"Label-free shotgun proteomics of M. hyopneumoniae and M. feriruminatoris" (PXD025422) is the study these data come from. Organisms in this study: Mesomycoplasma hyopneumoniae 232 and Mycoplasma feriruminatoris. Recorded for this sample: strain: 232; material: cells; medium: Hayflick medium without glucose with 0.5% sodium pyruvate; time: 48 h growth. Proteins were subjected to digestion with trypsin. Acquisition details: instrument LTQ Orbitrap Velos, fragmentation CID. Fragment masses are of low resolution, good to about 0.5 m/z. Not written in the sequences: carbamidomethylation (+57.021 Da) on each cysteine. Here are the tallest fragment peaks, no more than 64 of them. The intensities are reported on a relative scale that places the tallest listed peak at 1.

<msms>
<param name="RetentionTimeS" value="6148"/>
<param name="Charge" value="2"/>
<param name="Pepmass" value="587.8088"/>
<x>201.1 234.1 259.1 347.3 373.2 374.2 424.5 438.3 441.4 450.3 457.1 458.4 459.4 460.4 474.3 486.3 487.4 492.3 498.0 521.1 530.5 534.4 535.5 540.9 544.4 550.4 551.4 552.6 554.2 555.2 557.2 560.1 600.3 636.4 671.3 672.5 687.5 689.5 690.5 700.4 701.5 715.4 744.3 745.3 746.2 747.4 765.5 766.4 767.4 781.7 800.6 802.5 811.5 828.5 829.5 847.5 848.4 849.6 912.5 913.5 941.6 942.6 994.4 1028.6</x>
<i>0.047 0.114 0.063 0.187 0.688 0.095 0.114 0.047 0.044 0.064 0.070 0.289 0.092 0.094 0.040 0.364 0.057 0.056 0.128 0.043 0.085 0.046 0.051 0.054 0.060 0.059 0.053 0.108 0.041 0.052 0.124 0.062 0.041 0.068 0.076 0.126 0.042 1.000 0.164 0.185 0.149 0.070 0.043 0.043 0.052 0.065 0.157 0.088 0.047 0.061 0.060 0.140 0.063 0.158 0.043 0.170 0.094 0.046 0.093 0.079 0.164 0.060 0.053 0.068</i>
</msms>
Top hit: (pyro)-QFNLNDILSK
Certainty: secure
Mods: cyclisation to pyroglutamate on the N-terminus | Molecular formula: C53H83N13O17 | Theoretical neutral mass: 1173.6030 Da | Precursor mass error: +0.0 ppm | Matched intensity: 54% | Cleavages seen: 8 of 9 | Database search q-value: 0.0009 | Protein match: Aspartyl/glutamyl-tRNA(Asn/Gln) amidotransferase subunit B (gatB, Q602C0) | Taxon: Mesomycoplasma hyopneumoniae | Observed mass: 1173.603 Da | Order taken from the database: Q1-F2
Peaks accounted for: 689.5 -> y6, 373.2 -> b3, 486.3 -> b4, 458.4 -> a4, 347.3 -> y3, 941.6 -> b8, 690.5 -> y6 iso1, 828.5 -> b7, 802.5 -> y7, 234.1 -> y2, 374.2 -> b3 iso1, 460.4 -> y4, 715.4 -> b6, 1028.6 -> b9, 811.5 -> b7-17, 259.1 -> b2, 942.6 -> b8 iso1, 487.4 -> b4 iso1, 829.5 -> b7 iso1, 600.3 -> b5